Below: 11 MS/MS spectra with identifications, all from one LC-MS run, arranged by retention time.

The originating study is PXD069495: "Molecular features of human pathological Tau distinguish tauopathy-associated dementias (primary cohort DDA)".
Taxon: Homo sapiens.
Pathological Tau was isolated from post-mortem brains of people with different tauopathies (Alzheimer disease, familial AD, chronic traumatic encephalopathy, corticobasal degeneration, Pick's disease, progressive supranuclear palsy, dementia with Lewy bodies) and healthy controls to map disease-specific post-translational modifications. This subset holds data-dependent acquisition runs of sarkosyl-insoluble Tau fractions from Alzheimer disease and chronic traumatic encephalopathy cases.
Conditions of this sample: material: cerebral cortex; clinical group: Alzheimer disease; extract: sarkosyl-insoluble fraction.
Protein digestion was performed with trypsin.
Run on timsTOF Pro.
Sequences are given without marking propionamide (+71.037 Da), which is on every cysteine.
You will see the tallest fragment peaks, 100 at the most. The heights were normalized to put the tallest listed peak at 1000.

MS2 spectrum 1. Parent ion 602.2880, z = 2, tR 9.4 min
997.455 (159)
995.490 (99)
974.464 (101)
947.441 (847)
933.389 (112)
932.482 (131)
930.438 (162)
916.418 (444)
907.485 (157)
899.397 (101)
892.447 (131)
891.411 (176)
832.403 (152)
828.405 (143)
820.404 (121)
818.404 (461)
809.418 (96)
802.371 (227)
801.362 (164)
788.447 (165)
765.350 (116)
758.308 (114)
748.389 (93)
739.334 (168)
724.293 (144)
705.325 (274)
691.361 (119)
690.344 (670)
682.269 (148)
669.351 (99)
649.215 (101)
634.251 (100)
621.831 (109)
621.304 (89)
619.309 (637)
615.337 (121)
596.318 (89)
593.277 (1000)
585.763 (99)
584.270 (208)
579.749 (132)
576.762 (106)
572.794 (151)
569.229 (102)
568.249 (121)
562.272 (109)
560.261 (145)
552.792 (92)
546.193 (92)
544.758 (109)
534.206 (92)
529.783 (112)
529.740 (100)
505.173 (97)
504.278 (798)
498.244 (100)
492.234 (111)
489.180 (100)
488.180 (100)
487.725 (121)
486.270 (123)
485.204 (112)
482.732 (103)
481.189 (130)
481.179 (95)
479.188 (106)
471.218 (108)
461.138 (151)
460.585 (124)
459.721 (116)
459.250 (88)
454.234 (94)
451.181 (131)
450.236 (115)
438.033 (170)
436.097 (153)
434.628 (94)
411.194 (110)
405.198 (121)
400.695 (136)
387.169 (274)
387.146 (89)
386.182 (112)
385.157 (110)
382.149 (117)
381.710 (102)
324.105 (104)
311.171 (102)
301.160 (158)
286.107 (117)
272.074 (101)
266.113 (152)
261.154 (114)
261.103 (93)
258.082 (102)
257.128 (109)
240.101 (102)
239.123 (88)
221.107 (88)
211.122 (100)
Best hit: QQEQADSLER (prob. 0.99)
Peak identities:
mz,ion
240.101,b2-NH3
257.128,b2
400.695,y7-H2O^2
486.270,y4-H2O
504.278,y4
529.740,y9-NH3^2
593.277,precursor-H2O^2
619.309,y5
682.269,b6-H2O
690.344,y6
801.362,y7-NH3
818.404,y7
947.441,y8

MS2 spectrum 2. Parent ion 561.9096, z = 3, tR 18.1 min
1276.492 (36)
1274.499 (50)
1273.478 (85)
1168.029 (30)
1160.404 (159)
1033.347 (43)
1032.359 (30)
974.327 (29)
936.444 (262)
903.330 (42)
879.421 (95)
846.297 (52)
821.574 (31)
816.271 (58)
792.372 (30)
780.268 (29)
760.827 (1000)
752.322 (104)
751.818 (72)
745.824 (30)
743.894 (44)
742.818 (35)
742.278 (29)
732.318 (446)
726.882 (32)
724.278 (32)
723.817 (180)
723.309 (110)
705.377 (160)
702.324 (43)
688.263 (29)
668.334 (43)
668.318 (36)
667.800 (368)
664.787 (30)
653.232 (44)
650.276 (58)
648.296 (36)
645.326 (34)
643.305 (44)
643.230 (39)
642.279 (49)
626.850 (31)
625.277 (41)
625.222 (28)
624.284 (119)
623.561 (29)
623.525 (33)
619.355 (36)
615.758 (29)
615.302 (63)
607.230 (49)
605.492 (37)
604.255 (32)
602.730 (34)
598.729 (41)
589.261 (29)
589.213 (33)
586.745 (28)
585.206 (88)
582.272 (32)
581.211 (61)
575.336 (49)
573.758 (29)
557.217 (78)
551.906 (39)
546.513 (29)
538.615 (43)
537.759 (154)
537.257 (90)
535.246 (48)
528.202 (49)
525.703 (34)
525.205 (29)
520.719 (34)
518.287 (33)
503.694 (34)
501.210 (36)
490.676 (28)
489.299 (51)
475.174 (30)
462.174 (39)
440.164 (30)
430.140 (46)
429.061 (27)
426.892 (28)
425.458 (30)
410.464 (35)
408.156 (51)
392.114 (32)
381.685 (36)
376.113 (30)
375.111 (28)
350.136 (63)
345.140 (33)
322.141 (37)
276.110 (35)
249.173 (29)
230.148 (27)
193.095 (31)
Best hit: YGESCHGCSEQITK (prob. 0.99)
Peak identities:
mz,ion
193.095,a2
230.148,y2-H2O
322.141,a3
345.140,int. SEQ
350.136,b3
489.299,y4
537.257,y9^2
589.213,b10-H2O^2
615.758,y10-NH3^2
624.284,y10^2
653.232,b11-H2O^2
667.800,y11^2
705.377,y6
723.309,y12-H2O^2
723.817,y12-H2O^2+i
732.318,y12^2
751.818,y13-H2O^2
752.322,y13-NH3^2
760.827,y13^2
879.421,y7
936.444,y8

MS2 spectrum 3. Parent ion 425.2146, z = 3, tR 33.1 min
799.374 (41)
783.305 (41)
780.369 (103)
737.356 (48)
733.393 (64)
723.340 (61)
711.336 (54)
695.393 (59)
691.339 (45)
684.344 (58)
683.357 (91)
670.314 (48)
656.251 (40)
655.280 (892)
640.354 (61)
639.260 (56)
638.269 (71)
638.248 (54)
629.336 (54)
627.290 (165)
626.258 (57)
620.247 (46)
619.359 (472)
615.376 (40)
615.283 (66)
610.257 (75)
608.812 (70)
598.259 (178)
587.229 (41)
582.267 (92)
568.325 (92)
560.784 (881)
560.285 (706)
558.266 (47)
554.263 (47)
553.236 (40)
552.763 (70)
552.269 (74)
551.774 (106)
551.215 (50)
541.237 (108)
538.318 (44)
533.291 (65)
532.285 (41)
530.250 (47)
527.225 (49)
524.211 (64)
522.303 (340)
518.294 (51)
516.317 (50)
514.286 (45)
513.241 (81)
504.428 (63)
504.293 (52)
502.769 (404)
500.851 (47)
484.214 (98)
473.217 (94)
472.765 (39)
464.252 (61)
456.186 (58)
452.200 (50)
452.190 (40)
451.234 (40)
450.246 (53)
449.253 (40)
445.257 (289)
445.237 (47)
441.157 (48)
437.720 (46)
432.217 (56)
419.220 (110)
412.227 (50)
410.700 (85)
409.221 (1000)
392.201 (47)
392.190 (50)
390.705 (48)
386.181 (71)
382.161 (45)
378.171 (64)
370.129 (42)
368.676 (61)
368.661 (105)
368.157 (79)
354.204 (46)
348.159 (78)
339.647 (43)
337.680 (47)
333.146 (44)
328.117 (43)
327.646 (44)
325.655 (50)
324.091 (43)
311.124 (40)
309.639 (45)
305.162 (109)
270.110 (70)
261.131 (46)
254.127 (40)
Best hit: GPDDRNPISFR (prob. 0.99)
Peak identities:
mz,ion
270.110,b3
305.162,y2-NH3
328.117,int. PDD
368.157,b7-NH3^2
386.181,int. DRN
392.190,y3-NH3
409.221,y3
445.257,y7^2
484.214,int. PDDR
502.769,y8^2
504.293,y4-H2O
513.241,a5
522.303,y4
524.211,b5-NH3
541.237,b5
551.774,y9-NH3^2
560.285,y9^2
560.784,y9^2+i
598.259,int. PDDRN
608.812,y10^2
619.359,y5
627.290,a6
638.248,b6-NH3
655.280,b6
733.393,y6

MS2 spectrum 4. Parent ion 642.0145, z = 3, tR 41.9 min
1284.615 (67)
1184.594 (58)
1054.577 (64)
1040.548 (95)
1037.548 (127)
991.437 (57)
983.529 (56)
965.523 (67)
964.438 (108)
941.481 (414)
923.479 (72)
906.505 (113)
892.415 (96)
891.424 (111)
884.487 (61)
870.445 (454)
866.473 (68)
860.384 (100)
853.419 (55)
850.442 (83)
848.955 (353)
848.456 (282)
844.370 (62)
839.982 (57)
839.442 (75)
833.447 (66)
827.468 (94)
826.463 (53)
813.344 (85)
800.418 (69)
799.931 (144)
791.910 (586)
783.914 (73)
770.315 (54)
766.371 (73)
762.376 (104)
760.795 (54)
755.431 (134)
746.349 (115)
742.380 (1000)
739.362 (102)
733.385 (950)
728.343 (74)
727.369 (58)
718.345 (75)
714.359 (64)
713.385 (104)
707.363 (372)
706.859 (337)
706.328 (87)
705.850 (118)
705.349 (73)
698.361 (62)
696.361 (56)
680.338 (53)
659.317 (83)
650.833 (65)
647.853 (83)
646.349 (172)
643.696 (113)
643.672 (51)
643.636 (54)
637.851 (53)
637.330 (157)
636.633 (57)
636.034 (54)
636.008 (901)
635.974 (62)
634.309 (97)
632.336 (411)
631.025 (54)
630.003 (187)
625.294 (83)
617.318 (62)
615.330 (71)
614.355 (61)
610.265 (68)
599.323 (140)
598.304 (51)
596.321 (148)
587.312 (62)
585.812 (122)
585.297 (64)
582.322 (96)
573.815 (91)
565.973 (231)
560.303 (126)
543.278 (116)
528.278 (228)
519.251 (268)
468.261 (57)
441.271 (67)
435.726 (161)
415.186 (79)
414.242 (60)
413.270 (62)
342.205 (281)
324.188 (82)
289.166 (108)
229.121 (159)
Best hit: EVIVAKDEVAHTLTENR (prob. 0.99)
Peak identities:
mz,ion
229.121,b2
289.166,y2
324.188,b3-H2O
342.205,b3
435.726,y7^2
441.271,b4
519.251,y4
528.278,y14^3
565.973,y15^3
585.297,y10^2
587.312,b11-H2O^2
596.321,b11^2
632.336,y5
636.008,precursor-H2O^3
706.859,y12^2
707.363,y12^2+i
733.385,y6
742.380,y13^2
755.431,b7
791.910,y14^2
839.442,y15-H2O^2
848.456,y15^2
848.955,y15^2+i
853.419,y7-NH3
866.473,b8-H2O
870.445,y7
923.479,y8-H2O
941.481,y8
965.523,b9-H2O
983.529,b9
1037.548,b10-NH3
1040.548,y9
1054.577,b10
1284.615,y11

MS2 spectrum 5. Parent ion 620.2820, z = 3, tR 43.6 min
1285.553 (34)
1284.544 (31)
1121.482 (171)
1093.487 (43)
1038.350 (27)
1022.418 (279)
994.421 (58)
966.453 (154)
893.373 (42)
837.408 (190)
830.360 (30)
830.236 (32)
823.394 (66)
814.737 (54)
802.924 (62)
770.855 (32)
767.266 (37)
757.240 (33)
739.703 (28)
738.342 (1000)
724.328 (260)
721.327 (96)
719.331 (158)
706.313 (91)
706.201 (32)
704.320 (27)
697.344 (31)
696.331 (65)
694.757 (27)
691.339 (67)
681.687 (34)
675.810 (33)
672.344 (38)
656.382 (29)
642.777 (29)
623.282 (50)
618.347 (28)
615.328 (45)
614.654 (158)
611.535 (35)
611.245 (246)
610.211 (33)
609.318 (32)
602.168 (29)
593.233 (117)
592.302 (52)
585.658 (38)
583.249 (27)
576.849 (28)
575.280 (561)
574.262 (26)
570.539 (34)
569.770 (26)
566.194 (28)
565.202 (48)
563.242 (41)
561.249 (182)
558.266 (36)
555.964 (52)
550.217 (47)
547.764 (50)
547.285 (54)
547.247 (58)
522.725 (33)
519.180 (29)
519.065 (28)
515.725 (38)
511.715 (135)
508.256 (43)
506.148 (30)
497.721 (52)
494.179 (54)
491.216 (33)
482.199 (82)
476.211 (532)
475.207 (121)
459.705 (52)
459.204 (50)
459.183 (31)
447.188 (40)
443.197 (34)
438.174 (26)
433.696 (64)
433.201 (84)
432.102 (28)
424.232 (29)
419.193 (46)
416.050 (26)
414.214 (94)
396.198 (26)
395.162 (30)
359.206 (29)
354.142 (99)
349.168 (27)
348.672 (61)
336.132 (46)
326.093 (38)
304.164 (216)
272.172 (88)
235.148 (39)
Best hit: SGCRPFCEVYVGDER (prob. 0.99)
Peak identities:
mz,ion
304.164,y2
419.193,y3
447.188,b7^2
459.183,y4-NH3
475.207,b4
476.211,y4
511.715,b8^2
561.249,b9^2
575.280,y5
642.777,b10^2
691.339,a6
719.331,b6
721.327,y6-NH3
738.342,y6
770.855,y12^2
837.408,y7
893.373,b7
966.453,y8
994.421,a8
1022.418,b8
1093.487,a9
1121.482,b9
1284.544,b10
1285.553,b10+i

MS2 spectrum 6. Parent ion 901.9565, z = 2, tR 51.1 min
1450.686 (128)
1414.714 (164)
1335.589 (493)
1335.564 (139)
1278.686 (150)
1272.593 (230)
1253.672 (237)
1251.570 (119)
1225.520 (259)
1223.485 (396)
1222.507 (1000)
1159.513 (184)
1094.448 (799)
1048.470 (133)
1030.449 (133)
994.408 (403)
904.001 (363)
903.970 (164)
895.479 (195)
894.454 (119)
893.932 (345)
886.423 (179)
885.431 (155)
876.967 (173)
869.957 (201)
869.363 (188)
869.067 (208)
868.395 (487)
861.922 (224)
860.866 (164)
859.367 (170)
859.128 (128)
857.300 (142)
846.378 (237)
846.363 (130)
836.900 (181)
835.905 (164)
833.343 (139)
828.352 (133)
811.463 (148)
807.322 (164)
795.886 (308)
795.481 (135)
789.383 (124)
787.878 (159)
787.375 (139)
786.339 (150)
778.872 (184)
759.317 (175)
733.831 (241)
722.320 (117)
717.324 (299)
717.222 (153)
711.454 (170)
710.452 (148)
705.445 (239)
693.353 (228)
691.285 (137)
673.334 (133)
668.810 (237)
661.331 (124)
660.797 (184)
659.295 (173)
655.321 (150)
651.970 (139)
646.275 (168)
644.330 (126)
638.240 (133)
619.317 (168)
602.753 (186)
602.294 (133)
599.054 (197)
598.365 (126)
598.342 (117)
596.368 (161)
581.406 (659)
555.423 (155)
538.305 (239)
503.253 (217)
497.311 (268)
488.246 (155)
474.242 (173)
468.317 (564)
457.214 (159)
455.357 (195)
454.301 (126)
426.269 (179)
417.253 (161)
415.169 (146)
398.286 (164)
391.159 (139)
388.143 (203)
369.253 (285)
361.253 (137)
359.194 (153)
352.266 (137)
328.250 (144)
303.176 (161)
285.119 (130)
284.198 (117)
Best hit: VIAALLQTM[Oxidation]EDQGNQR (prob. 0.99)
Peak identities:
mz,ion
284.198,b3
303.176,y2
426.269,int. ALLQ
457.214,y4-NH3
468.317,b5
474.242,y4
581.406,b6
602.294,y5
602.753,y10-H2O^2
659.295,y11-H2O^2
717.324,y6
787.375,y14-NH3^2
787.878,y14-NH3^2+i
795.886,y14^2
828.352,y7-H2O
846.363,y7
869.957,precursor-CH4SO^2
1030.449,y9-CH4SO
1094.448,y9
1222.507,y10
1335.589,y11

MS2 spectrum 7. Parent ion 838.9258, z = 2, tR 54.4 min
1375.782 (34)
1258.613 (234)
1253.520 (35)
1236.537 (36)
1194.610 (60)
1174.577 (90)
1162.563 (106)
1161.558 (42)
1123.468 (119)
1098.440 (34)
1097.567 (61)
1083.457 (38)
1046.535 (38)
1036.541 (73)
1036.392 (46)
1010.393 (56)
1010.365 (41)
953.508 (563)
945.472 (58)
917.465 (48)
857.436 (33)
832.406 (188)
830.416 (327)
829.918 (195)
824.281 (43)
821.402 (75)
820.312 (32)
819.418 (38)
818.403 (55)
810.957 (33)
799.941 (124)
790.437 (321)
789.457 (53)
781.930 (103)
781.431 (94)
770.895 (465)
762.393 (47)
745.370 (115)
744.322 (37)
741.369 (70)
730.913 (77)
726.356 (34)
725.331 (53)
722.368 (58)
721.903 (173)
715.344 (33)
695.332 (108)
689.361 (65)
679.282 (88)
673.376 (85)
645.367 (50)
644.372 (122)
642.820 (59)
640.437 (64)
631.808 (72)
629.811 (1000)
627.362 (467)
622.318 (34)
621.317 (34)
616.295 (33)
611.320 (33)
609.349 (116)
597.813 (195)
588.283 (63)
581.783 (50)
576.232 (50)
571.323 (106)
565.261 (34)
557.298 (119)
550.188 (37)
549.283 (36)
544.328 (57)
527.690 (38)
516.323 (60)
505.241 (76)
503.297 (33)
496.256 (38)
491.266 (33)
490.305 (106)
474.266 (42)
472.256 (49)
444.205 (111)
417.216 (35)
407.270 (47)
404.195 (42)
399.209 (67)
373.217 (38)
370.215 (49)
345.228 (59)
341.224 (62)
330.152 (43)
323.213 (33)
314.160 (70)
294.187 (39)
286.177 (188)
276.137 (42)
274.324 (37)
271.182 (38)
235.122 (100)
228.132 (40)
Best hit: QVFQQTISCPEGLR (prob. 0.90)
Peak identities:
mz,ion
228.132,b2
345.228,y3
474.266,y4
571.323,y5
642.820,y11-H2O^2
715.344,b6-NH3
745.370,y6
829.918,precursor-H2O^2
830.416,precursor-NH3^2
832.406,y7
945.472,y8
1046.535,y9
1174.577,y10
Probably mixed in: LATMPPM[Oxidation]VEGEGLASR (2+, m/z 837.92): b3 286.177, b4 417.216, y5 503.297, y7 689.361, y8 818.403, b8 857.436, y11 1161.558, y12 1258.613

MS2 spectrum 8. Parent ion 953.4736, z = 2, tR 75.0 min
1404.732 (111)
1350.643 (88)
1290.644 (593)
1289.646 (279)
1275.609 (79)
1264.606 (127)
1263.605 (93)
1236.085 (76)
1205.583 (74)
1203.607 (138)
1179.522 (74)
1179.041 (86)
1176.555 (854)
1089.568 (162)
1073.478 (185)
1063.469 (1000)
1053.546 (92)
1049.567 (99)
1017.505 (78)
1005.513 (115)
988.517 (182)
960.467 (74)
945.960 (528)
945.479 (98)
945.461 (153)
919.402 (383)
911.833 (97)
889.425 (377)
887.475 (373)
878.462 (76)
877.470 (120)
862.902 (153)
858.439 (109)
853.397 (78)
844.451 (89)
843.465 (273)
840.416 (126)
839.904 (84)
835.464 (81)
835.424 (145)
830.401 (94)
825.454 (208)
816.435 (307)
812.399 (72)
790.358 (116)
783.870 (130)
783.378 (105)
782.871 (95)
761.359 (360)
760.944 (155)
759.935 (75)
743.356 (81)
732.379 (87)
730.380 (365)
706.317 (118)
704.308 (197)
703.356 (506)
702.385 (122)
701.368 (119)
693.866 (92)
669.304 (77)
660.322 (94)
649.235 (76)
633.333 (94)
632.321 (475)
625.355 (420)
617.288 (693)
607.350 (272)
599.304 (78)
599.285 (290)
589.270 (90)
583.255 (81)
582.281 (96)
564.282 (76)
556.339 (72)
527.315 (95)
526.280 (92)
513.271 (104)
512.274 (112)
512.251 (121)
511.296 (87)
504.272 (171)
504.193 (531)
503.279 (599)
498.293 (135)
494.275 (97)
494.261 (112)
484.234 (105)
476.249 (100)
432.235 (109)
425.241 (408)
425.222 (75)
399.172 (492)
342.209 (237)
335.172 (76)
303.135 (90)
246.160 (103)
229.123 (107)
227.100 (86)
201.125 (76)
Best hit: EVLTCILCQEEQEVK (prob. 0.99)
Peak identities:
mz,ion
201.125,a2
229.123,b2
425.241,b4-H2O
503.279,y4
599.285,b5-H2O
617.288,b5
632.321,y5
702.385,a6
730.380,b6
743.356,y6-H2O
761.359,y6
782.871,y12^2
783.378,y12^2+i
825.454,b7-H2O
830.401,y13-H2O^2
843.465,b7
889.425,y7
1017.505,b8
1063.469,y8
1176.555,y9
1289.646,y10

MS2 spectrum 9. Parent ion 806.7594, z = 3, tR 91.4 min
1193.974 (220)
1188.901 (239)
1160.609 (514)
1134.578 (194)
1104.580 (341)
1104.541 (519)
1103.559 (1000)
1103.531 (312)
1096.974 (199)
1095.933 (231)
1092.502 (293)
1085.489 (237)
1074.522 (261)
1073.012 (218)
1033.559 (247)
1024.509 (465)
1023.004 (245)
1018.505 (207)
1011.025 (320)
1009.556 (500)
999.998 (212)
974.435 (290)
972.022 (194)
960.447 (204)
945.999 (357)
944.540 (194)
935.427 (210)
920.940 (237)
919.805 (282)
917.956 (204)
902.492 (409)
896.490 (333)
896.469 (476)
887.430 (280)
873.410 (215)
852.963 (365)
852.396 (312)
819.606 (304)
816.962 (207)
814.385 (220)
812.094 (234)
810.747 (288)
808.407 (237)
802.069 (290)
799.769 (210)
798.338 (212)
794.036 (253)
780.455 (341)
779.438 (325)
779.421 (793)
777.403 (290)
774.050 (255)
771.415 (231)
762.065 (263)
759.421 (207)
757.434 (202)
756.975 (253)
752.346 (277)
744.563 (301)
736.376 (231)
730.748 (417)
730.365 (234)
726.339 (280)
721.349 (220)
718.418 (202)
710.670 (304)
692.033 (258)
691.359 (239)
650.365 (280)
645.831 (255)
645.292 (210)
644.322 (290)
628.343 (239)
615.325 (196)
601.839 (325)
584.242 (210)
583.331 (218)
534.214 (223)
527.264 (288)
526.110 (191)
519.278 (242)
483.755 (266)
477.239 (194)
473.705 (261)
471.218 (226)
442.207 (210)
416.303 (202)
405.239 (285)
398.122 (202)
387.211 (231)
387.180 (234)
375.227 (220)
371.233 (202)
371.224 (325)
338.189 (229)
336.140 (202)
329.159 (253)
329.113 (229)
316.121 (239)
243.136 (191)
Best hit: VLGEEVSFPLTGCLGQVVEDKK (prob. 0.90)
Peak identities:
mz,ion
519.278,y4
779.421,y14^2
852.963,y15^2
896.469,y16^2
902.492,y8
945.999,y17^2
1103.559,y20^2

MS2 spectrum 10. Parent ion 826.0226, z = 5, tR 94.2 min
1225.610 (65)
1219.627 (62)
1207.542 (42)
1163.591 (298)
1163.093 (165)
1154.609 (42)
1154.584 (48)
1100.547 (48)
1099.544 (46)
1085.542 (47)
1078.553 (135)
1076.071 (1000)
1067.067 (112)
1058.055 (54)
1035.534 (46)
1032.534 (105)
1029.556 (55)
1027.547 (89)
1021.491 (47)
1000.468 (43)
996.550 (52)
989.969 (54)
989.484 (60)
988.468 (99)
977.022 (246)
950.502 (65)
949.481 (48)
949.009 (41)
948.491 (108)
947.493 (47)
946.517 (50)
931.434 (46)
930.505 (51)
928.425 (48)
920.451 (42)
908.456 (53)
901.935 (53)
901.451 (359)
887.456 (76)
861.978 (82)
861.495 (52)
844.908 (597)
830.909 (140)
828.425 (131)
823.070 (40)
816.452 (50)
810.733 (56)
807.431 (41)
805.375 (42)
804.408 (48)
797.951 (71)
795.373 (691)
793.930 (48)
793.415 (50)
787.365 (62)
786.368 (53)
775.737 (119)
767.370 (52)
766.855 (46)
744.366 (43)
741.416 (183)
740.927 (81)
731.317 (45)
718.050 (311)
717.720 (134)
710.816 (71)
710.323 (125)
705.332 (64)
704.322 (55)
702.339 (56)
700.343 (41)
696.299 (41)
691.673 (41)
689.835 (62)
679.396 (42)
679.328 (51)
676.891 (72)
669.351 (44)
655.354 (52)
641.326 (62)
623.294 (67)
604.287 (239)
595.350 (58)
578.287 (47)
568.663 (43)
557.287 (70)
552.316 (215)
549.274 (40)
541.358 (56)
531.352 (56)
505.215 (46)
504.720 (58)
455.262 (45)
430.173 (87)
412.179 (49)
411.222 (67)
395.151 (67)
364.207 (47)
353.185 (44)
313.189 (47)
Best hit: KAPDAGGCLHADPDLGVLCPTGCQLQEALLQQERPIR (prob. 0.90)
Peak identities:
mz,ion
430.173,int. CPTG
541.358,y4
595.350,int. PDLGVL
604.287,b12^2
676.891,y11^2
691.673,b20^3
710.323,b14^2
717.720,y18^3
718.050,y18^3+i
740.927,y12^2
744.366,b22^3
766.855,b15^2
775.737,y19^3
786.368,b16-H2O^2
795.373,b16^2
844.908,b17^2
861.495,y14^2
901.451,b18^2
948.491,y15^2
977.022,y16^2
988.468,b19^2
1021.491,b10
1027.547,y17^2
1067.067,y18-H2O^2
1076.071,y18^2
1154.584,y19-NH3^2
1163.093,y19^2
1163.591,y19^2+i
1207.542,b12
1219.627,y20^2

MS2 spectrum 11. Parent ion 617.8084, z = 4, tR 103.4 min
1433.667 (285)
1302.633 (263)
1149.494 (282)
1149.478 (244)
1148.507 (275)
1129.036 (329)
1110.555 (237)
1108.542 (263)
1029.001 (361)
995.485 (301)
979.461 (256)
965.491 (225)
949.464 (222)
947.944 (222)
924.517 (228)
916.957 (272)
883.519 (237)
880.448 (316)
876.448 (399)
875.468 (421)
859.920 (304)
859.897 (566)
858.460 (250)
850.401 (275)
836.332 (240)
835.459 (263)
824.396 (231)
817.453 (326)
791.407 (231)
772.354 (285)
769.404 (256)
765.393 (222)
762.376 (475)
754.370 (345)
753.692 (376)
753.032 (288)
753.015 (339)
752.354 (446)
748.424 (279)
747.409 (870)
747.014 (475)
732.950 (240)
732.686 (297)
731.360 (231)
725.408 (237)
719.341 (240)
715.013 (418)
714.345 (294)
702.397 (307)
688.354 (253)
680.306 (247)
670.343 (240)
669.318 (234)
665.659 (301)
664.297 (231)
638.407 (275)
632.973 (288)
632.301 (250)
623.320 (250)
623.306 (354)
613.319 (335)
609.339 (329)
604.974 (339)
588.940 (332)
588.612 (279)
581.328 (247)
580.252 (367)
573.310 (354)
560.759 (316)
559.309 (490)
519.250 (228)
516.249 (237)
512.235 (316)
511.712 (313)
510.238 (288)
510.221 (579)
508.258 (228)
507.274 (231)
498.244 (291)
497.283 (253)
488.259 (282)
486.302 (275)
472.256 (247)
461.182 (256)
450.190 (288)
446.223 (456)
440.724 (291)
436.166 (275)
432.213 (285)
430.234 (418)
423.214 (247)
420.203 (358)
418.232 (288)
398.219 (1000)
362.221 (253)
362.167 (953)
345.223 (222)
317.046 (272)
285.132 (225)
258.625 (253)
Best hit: LVDFVIHFMEEIDKEISEM[Oxidation]K (prob. 0.90)
Peak identities:
mz,ion
432.213,y7-NH3^2
440.724,y7^2
446.223,y4-CH4SO
498.244,y8^2
510.221,y4
559.309,y5-CH4SO
623.306,y5
632.301,y15^3
688.354,y6-CH4SO
714.345,y17^3
752.354,y6
880.448,y7
947.944,y15^2
995.485,y8
1108.542,y9
1302.633,y11-CH4SO